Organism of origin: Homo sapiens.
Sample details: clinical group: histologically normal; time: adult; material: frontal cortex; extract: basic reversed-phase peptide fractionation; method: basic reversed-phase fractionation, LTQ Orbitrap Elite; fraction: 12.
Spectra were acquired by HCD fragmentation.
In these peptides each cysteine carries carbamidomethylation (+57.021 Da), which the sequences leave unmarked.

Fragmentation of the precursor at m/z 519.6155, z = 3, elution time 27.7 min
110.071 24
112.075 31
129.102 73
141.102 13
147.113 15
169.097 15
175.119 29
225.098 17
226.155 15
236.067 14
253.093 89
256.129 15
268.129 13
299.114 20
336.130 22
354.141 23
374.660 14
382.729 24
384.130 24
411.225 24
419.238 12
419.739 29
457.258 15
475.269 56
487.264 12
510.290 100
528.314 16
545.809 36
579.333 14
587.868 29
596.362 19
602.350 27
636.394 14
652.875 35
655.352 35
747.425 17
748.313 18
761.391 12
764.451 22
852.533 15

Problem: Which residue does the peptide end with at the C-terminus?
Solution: R, arginine.

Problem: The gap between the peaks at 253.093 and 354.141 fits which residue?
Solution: The gap amounts to 101.048; the matching residue is threonine (T) at residue mass 101.048.

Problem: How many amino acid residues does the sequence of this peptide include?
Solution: Residues: 15.

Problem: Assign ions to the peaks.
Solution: 175.119 is y1 +R; 596.362 is y5; 764.451 is y7 +PA; 382.729 is y7 2+; 510.290 is y10 2+ +PAS; 545.809 is y11 2+ +A; 602.350 is y12 2+ +L; 652.875 is y13 2+ +T; 253.093 is b2 +N[Deamidated]H; 354.141 is b3 +T; 579.333 is y5-NH3; 747.425 is y7-NH3; 236.067 is b2-NH3; 336.130 is b3-H2O; 225.098 is a2; 141.102 is int. AP-CO; 169.097 is int. AP; 256.129 is int. PAS; 110.071 is imm H

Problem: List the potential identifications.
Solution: N[Deamidated]HTLAPASPAPARPR (confidence 0.99)

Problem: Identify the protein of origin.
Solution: Amphiphysin (AMPH, P49418), residues 278 to 292.

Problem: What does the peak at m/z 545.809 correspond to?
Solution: At m/z 545.809: y11 2+, corresponding to the last 11 residues (APASPAPARPR), charge 2+.

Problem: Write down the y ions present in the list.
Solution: y1, y5, y7, y10, y11, y12 and y13.

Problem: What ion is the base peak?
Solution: m/z 510.290, ion y10 2+, the last 10 residues (PASPAPARPR), charge 2+.